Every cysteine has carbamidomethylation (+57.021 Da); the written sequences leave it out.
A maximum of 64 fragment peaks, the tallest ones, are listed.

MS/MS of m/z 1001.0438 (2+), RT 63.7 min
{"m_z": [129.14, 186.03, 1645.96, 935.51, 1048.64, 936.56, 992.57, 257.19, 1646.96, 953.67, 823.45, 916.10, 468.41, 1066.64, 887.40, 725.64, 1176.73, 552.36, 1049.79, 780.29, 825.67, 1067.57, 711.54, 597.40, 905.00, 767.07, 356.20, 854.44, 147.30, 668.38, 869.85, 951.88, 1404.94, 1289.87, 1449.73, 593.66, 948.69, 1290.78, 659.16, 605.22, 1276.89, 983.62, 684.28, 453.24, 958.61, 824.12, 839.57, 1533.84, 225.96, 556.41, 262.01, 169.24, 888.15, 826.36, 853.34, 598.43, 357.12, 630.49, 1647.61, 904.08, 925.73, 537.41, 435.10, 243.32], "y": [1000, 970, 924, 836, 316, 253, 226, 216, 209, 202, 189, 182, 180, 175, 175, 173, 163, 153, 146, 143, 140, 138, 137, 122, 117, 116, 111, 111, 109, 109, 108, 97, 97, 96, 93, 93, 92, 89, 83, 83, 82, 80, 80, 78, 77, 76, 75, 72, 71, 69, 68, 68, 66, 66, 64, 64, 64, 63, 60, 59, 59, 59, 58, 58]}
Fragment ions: 147.30 [y1]; 468.41 [y4]; 597.40 [y5]; 668.38 [y6]; 935.51 [y9]; 1048.64 [y10]; 1176.73 [y11]; 1289.87 [y12]; 1449.73 [y13]; 1645.96 [y15]; 823.45 [y15^2]; 916.10 [y17^2]; 951.88 [y18^2]; 356.20 [b4]; 453.24 [b5]; 552.36 [b6]; 825.67 [b8]; 953.67 [b9]; 1066.64 [b10]; 1276.89 [b12]; 1404.94 [b14]; 1533.84 [b15]; 129.14 [y1-H2O]; 925.73 [a9]; 725.64 [y7 or y13^2]; 598.43 [y5 isotope]; 1049.79 [y10 isotope]; 1067.57 [b10 isotope]; 1290.78 [y12 isotope]; 1646.96 [y15 isotope]
Matches:
#1 VAGKPVCLQLPIGAESSFK 99%
Mods: only the fixed ones; Monoisotopic mass: 2000.0765 Da; Precursor mass error: -1.7 ppm; Explained intensity: 60%; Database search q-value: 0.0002; Source protein: Elongation factor G (fusA, A9W4P8); Residues: 155-173; Observed mass: 2000.073 Da; Order taken from the database: G3-K4, P11-I12, S16-F18

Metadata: The sample under study is from Methylorubrum extorquens PA1. Sample details: strain: PA1; material: bacterial cells. The peptides result from digestion with trypsin. Fragment spectra were generated by HCD and measured on Orbitrap Fusion. Fragment masses are of low resolution, good to about 0.5 m/z.